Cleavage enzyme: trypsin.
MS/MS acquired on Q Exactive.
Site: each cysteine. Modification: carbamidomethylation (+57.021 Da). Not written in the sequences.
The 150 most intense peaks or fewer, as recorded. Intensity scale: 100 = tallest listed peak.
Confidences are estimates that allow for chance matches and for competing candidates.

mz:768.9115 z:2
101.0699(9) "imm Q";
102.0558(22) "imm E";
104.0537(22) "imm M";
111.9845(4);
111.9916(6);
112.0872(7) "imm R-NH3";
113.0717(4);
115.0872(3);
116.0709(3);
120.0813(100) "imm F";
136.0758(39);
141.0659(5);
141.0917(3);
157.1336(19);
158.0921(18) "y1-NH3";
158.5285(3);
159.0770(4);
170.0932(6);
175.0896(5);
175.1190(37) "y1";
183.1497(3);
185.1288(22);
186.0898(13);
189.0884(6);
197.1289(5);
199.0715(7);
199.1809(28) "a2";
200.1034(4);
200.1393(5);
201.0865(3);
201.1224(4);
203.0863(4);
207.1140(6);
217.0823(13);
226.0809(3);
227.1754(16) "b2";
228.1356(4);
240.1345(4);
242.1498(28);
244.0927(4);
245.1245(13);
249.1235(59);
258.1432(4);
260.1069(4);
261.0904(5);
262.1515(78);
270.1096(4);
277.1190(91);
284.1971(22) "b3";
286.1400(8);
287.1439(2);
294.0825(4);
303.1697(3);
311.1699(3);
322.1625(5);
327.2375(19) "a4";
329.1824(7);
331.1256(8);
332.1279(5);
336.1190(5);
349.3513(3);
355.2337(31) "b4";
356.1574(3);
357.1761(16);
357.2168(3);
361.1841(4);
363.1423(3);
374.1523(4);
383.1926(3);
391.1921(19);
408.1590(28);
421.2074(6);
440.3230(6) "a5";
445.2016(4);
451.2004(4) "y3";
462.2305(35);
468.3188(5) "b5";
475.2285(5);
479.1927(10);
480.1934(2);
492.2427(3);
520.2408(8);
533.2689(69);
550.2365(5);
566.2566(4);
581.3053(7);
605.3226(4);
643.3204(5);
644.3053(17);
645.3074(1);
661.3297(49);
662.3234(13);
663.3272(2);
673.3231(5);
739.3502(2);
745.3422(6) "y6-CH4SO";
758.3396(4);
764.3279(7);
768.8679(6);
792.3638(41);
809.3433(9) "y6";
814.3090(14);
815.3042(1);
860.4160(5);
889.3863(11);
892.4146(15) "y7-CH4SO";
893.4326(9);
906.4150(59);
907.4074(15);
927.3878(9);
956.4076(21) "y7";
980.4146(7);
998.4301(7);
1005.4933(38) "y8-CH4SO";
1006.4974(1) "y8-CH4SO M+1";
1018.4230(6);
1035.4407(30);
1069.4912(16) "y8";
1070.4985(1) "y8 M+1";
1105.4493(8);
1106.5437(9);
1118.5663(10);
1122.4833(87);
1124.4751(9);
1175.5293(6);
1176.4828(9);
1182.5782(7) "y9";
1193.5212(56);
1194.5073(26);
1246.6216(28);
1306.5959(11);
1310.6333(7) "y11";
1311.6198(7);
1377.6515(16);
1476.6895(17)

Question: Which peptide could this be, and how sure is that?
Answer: ILGAILFEQTM(+15.99)ER
Reliability: 0.99